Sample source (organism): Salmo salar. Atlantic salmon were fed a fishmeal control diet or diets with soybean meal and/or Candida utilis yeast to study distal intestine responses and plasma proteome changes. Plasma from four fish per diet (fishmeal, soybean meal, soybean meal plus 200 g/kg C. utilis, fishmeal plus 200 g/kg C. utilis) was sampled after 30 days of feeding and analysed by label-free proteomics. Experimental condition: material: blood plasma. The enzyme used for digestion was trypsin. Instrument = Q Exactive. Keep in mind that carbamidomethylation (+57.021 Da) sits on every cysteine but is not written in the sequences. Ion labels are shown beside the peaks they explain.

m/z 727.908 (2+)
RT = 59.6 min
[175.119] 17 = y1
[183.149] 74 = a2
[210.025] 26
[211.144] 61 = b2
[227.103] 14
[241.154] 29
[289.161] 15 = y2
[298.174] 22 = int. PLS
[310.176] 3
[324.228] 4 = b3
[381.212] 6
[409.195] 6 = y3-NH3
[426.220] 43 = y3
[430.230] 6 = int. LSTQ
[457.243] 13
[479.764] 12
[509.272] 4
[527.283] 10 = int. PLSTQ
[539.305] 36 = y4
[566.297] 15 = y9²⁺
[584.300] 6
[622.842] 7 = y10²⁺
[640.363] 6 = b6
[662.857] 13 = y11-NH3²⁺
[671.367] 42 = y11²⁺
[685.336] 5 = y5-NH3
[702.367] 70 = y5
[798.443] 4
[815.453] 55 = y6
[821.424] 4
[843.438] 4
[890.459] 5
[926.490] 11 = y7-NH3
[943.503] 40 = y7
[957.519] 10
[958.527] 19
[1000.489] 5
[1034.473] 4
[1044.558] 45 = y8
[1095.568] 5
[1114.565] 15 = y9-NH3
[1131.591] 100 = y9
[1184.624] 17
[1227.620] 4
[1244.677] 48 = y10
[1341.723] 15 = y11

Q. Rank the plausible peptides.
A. IPLSTQLYIHNR
Estimated probability: 99%

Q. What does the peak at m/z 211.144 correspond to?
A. m/z 211.144, ion b2, the first 2 residues (IP), charge 1+.

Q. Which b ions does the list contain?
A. b2, b3 and b6.

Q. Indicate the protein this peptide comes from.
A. Vitamin K-dependent protein Z (LOC106574654, A0A1S3MTM4), residues 290 to 301 (other genes whose proteins hold it: 1).